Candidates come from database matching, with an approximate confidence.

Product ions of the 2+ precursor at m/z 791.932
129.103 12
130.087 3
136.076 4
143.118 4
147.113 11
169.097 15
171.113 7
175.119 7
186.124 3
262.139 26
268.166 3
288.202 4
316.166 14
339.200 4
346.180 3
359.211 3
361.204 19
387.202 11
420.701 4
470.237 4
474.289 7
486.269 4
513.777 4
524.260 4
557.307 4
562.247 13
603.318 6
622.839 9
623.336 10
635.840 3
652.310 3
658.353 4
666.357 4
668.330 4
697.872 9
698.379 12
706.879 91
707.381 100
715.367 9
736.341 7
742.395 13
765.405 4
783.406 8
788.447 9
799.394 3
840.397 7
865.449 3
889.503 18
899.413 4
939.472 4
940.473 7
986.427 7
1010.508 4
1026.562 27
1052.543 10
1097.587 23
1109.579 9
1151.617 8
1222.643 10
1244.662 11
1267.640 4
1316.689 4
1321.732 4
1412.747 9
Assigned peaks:
- 147.113: y_1
- 262.139: y_2
- 361.204: y_3
- 474.289: y_4
- 788.447: y_7
- 889.503: y_8
- 1026.562: y_9
- 513.777: y_9^2+
- 1097.587: y_10
- 1244.662: y_11
- 622.839: y_11^2+
- 658.353: y_12^2+
- 1412.747: y_13
- 706.879: y_13^2+
- 742.395: y_14^2+
- 171.113: b_2
- 268.166: b_3
- 339.200: b_4
- 486.269: b_5
- 557.307: b_6
- 1010.508: b_10
- 1109.579: b_11
- 1222.643: b_12
- 1321.732: b_13
- 129.103: y_1-H2O
- 130.087: y_1-NH3
- 697.872: y_13-H2O^2+
- 698.379: y_13-NH3^2+
- 603.318: b_12-NH3^2+
- 143.118: a_2
- 783.406: parent-NH3^2+
- 169.097: internal AP
- 316.166: internal PAF
- 387.202: internal APAF
- 524.260: internal PAFAH
- 623.336: y_11^2+ isotope
- 707.381: y_13^2+ isotope
Candidates, best first:
#1 VAPAFAHTSQVLVDK (0.99)
Calculated mass: 1581.8515 Da
Cleavages seen: 13 of 14
Organism: Homo sapiens
Order not fixed by the main ion series: S9-Q10

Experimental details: Sample species: Homo sapiens. Recorded for this sample: run type: fraction series; strain: HEK293; material: cells; fraction: 15. For these spectra the fragmentation method was HCD.